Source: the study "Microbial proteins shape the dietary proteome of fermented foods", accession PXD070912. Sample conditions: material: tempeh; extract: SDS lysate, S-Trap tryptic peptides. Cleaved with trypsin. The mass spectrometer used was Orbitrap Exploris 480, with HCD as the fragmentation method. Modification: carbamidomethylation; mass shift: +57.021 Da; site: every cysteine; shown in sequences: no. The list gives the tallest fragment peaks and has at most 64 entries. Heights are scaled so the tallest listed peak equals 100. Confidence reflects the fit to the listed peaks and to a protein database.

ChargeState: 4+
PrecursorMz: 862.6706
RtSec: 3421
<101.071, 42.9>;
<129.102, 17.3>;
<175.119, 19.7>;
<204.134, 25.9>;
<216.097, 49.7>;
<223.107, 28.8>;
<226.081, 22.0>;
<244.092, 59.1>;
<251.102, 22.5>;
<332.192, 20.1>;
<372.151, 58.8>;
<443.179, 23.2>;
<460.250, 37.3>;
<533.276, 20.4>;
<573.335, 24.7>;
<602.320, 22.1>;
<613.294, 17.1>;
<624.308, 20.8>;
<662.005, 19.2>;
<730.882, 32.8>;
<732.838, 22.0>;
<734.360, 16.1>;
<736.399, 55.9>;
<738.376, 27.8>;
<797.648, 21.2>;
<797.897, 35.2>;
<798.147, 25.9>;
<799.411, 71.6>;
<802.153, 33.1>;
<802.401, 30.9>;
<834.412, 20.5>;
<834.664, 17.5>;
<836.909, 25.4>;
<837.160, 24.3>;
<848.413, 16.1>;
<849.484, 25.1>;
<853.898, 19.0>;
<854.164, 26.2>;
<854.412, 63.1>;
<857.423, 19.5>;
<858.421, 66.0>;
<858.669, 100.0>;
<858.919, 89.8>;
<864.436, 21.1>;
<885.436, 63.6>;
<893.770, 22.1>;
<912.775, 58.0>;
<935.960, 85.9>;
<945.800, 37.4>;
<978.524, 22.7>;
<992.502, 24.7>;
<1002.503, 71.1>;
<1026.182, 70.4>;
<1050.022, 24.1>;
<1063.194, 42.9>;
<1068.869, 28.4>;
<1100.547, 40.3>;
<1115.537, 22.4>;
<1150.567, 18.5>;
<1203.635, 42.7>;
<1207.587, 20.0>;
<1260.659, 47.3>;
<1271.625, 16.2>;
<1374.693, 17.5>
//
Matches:
1. NEQAGLVGHQDVTDITGDHGVTVTETTFHGRR | 99%
Elemental formula: C144H227N47O52 | Precursor error: -0.9 ppm | Intensity explained: 62% | Residues the ladder does not order: N1-E2, G5-L6, D11-V12, G17-D18, G20-T22, V23-R31
Labelled peaks: 101.071 [Q immonium]; 175.119 [y1]; 216.097 [a2]; 226.081 [b2-H2O]; 244.092 [b2]; 372.151 [b3]; 533.276 [y14+++]; 602.320 [y10++]; 613.294 [b6]; 624.308 [y17+++]; 662.005 [y18+++]; 730.882 [y13++]; 732.838 [b14++]; 799.411 [y14++]; 848.413 [y15-NH3++]; 857.423 [y7-NH3]; 858.421 [prec-NH3++++]; 858.669 [prec-NH3++++ iso1]; 858.919 [prec-NH3++++ iso2]; 885.436 [y16++]; 893.770 [y24+++]; 912.775 [y25+++]; 935.960 [y17++]; 945.800 [y26+++]; 992.502 [y18++]; 1002.503 [y28+++]; 1026.182 [y29+++]; 1050.022 [y19++]; 1068.869 [y30+++]; 1100.547 [y20++]; 1203.635 [y10]; 1207.587 [y22++]; 1271.625 [y23++]